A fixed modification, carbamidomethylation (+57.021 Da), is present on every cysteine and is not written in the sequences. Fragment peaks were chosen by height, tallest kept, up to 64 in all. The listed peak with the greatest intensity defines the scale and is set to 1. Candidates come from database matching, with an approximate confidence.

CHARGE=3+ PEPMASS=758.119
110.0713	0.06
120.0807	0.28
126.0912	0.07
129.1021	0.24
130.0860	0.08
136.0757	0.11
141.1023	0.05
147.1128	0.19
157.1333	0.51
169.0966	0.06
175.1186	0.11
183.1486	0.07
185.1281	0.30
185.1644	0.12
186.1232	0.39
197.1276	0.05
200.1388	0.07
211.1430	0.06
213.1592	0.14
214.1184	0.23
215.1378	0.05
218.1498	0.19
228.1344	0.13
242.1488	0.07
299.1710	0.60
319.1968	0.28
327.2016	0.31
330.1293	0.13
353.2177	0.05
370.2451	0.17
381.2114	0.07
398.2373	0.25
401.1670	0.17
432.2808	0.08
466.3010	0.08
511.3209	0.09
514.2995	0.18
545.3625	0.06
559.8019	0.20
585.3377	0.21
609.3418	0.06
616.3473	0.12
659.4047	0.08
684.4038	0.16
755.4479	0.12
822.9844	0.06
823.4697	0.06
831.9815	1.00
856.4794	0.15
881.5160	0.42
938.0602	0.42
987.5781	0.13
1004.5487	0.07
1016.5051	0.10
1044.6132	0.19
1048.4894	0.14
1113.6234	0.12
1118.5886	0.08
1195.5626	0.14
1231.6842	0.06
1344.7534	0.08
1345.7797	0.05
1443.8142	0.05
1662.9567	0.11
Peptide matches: {"ALNVLVPIFYRDIVNLLTAK": "99%"}
Modified residues: none; Calculated monoisotopic mass: 2271.3355 Da; Share of listed intensity explained: 71%; Bonds covered: 11 of 19; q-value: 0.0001; Protein: ATP-binding cassette sub-family B member 6 (Abcb6, Q9DC29); Position in protein: 277-296; Species: Mus musculus
Identified fragments:
* 120.0807 = immonium F
* 129.1021 = y(1)-H2O
* 130.0860 = y(1)-NH3
* 136.0757 = immonium Y
* 147.1128 = y(1)
* 157.1333 = a(2)
* 183.1486 = int. PI-CO
* 185.1281 = b(2)
* 185.1644 = int. VL-CO
* 186.1232 = int. NV-CO
* 197.1276 = int. VP
* 200.1388 = y(2)-H2O
* 211.1430 = int. PI
* 213.1592 = int. VL
* 214.1184 = int. NV
* 215.1378 = int. LT
* 218.1498 = y(2)
* 228.1344 = int. LN
* 299.1710 = b(3)
* 319.1968 = y(3)
* 327.2016 = int. LNV
* 370.2451 = a(4)
* 381.2114 = b(4)-NH3
* 398.2373 = b(4)
* 432.2808 = y(4)
* 511.3209 = b(5)
* 545.3625 = y(5)
* 659.4047 = y(6)
* 823.4697 = y(14)-NH3 2+
* 831.9815 = y(14) 2+
* 881.5160 = y(15) 2+
* 938.0602 = y(16) 2+
* 1044.6132 = y(18) 2+
* 1113.6234 = b(10)-NH3
* 1662.9567 = y(14)

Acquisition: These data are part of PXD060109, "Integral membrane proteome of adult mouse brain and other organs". The sample was prepared from Mus musculus. The sample: genotype: wild type; material: spleen; extract: integral membrane fraction (carbonate-extracted); time: adult. Digestion enzyme: trypsin.